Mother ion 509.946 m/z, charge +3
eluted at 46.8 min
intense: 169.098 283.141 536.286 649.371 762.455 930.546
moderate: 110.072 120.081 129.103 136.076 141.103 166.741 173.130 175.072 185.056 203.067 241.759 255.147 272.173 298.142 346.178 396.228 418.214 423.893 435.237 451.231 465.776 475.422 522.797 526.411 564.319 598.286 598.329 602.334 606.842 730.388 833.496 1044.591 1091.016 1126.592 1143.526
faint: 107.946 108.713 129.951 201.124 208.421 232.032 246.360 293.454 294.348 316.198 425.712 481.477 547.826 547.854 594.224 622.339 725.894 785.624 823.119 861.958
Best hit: DSIPANPALLTYPR
Probability correct: 99%
Share of listed intensity explained: 74%
Bonds covered: 10 of 13
Peak assignments: 283.141 PAN internal, 930.546 y8, 536.286 y4, 649.371 y5, 762.455 y6, 169.098 PA internal, 298.142 b3-H2O, 141.103 PA-CO internal, 435.237 y3, 1044.591 y9, 598.286 b6, 451.231 PANPA internal, 272.173 y2, 203.067 b2, 175.072 a2, 564.319 PANPAL internal, 606.842 y11²⁺, 255.147 y2-NH3, 833.496 y7, 136.076 immonium Y, 185.056 b2-H2O, 598.329 y11-NH3²⁺, 465.776 y8²⁺, 173.130 SI-CO internal, 418.214 y3-NH3, 396.228 IPAN internal, 522.797 y9²⁺, 201.124 SI internal

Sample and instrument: Material from Homo sapiens was analysed. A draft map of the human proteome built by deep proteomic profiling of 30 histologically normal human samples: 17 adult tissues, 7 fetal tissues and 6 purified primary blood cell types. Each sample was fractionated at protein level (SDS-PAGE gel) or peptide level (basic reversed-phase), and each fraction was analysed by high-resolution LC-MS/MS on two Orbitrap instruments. Experimental condition: clinical group: histologically normal; time: adult; material: heart; extract: basic reversed-phase peptide fractionation; method: basic reversed-phase fractionation, LTQ Orbitrap Velos; fraction: 24. The technique used to fragment the peptides was HCD.